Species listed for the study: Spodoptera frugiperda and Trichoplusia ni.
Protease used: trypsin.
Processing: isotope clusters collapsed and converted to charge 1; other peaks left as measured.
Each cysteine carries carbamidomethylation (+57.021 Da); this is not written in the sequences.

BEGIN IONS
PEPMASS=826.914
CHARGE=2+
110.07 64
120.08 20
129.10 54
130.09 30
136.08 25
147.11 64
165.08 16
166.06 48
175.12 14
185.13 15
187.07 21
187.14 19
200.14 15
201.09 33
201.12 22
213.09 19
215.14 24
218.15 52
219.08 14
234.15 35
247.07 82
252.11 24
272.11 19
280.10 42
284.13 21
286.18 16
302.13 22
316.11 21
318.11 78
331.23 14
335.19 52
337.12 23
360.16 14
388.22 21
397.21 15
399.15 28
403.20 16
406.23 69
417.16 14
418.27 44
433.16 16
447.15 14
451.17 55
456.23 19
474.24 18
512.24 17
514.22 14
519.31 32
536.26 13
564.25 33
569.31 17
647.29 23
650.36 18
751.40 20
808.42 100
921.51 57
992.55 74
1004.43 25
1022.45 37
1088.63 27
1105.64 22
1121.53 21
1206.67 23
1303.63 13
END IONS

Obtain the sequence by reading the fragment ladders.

The precursor, m/z 826.914 with charge state 2+, has neutral mass 1651.813 Da.

For the y series, read from the C-terminus and start from water plus a proton (19.018):
y1 147.11: +128.09 = K
y2 234.15: +87.04 = S
y3 335.19: +101.04 = T
y4 406.23: +71.04 = A
y5 519.31: +113.08 = L/I
y6 650.36: +131.05 = M
y7 751.40: +101.04 = T
y8 808.42: +57.02 = G
y9 921.51: +113.09 = L/I
y10 992.55: +71.04 = A
y12 1206.67: +214.12 = a gap that fits L/I + T (order open)
Mass difference, last y ion to MH+: 446.15 = a gap of unknown composition

b series, N-terminal residue first, counted from a proton (1.007):
b2 247.07: +246.06 = a gap that fits D + M (order open)
b3 318.11: +71.04 = A
b4 447.15: +129.04 = E

Reading, N- to C-terminus: (246.06 Da)AE(214.12 Da)ALGTMLATSK (unresolved stretches are given as masses). Read L as L or I.

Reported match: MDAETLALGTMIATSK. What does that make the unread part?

Gap 246.06 -> MD (246.067)
Gap 214.12 -> TL (214.132)
The whole peptide comes to 1651.816 Da, against 1651.813 measured.

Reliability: 99%
Ion assignments: y8 (808.42); b2 (247.07); b3 (318.11); y10 (992.55); y4 (406.23); y1 (147.11); y9 (921.51); y1-H2O (129.10); y3 (335.19); y2 (234.15); int. AE (201.09); y5 (519.31); y1-NH3 (130.09); int. TL (215.14); y12 (1206.67); int. AET (302.13); int. AET-H2O (284.13); int. DAE (316.11); int. DA (187.07); y4-H2O (388.22); y7 (751.40); int. TL-CO (187.14); y6 (650.36); int. LGTM (403.20); int. TLA (286.18); int. LA (185.13); b4 (447.15); int. DAET (417.16); a2 (219.08)